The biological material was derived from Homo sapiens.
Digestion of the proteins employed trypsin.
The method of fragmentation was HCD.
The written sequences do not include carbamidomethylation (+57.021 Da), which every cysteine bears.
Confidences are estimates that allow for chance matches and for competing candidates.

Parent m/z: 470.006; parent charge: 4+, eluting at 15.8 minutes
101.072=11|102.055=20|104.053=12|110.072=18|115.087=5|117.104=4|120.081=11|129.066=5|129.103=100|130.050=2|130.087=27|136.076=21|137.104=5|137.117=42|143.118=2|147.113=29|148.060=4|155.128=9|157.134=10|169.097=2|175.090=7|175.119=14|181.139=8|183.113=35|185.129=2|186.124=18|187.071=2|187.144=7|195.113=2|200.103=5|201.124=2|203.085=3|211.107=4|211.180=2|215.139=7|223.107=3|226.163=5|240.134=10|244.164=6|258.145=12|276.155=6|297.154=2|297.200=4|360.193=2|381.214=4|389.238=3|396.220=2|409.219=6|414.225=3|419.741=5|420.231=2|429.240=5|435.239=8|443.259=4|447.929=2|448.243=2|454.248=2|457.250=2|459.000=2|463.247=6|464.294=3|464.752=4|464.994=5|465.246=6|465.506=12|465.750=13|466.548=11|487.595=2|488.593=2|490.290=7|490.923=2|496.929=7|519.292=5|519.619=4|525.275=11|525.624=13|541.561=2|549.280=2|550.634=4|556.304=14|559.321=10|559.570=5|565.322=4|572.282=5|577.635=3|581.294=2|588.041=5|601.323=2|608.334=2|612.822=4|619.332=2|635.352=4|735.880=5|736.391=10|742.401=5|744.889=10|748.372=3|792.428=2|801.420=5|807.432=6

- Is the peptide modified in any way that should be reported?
  Yes. To report: cyclisation to pyroglutamate on the N-terminus.

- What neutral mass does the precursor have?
  Subtract 1.00728 from the m/z and multiply the result by 4: 1875.995 Da.

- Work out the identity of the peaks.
  147.113	y_1 +K
276.155	y_2 +E
389.238	y_3 +I
490.290	y_4 +T
619.332	y_5 +E
748.372	y_6 +E
612.822	y_10²⁺
556.304	y_14³⁺
211.107	b_2 +[Gln->pyro-Glu]-QV
396.220	b_4 +GK
525.275	b_5 +E
419.741	b_8²⁺ +KGK
565.322	b_10²⁺ +YK
420.231	b_11³⁺ +E
463.247	b_12³⁺ +E
744.889	b_13²⁺ +T
496.929	b_13³⁺
801.420	b_14²⁺ +I
577.635	b_15³⁺ +E
129.103	y_1-H2O
130.087	y_1-NH3
258.145	y_2-H2O
601.323	y_5-H2O
635.352	b_6-H2O
735.880	b_13-H2O²⁺
792.428	b_14-H2O²⁺
183.113	a_2
240.134	a_3
465.506	p-H2O⁴⁺
465.750	p-NH3⁴⁺
443.259	int(GKEK)
101.072	immonium Q
102.055	immonium E
136.076	immonium Y

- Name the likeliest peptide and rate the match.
    [Gln->pyro-Glu]-QVGKEKGKYKEETIEK [99%]

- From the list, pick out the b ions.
  b2, b4, b5, b8, b10, b11, b12, b13, b14 and b15.

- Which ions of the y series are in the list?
  y1, y2, y3, y4, y5, y6, y10 and y14.

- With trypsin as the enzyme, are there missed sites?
  Yes, 4; the enzyme did not cut after K4, K6, K8 and K10.

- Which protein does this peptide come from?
  Large ribosomal subunit protein uL24 (RPL26, P61254), residues 127 to 142.